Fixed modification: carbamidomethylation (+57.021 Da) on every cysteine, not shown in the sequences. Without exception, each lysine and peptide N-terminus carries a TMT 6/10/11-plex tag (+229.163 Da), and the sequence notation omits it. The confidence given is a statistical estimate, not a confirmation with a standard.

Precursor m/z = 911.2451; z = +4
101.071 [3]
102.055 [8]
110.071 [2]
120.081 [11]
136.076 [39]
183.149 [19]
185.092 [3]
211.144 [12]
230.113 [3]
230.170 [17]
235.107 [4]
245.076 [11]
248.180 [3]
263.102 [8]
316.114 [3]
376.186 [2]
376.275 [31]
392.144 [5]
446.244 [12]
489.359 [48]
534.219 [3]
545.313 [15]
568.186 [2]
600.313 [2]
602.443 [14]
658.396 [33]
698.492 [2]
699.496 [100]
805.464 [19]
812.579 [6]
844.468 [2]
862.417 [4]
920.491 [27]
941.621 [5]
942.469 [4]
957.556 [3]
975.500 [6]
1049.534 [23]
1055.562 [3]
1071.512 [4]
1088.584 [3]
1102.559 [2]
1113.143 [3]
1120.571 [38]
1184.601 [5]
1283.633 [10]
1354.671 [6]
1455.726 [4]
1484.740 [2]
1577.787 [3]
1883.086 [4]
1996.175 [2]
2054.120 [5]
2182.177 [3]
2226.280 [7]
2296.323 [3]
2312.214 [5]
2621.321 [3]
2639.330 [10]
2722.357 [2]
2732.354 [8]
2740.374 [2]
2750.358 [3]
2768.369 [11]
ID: TDVLFDEAYATQIKQEM[+15.9949]ENELPLIK, high, 99%
Mods: oxidation on M17 | Formula: C155[13C]12H268N33[15N]3O51S | Precursor error: -0.2 ppm | Intensity explained: 82% | Cleavages seen: 18 of 24 | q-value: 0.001 | Stretches of unproven order: T1-D2, Q12-K14, E16-N19
Fragment ions:
y4: 699.496
y2: 489.359
imm(Y): 136.076
b8: 1120.571
b4: 658.396
y1: 376.275
b6: 920.491
b7: 1049.534
b5: 805.464
internal LP-28: 183.149
tag ion: 230.170
b3: 545.313
y3: 602.443
b2: 446.244
internal LP: 211.144
imm(F): 120.081
internal DE: 245.076
b9: 1283.633
internal FD: 263.102
imm(E): 102.055
b10: 1354.671
y5: 812.579
y6: 941.621
b14: 2054.120
internal FDE: 392.144
internal AY: 235.107
b11: 1455.726
imm(Q): 101.071
b15: 2182.177
internal TQ: 230.113
internal DEA: 316.114
b8-18: 1102.559
internal LFD: 376.186

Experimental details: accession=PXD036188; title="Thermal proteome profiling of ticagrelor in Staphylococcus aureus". The sample material stems from Staphylococcus aureus. Sample conditions: tmt mix: ticagrelor doses and temperatures (2D thermal proteome profiling). Enzyme used for proteolysis: trypsin. Instrument = Q Exactive.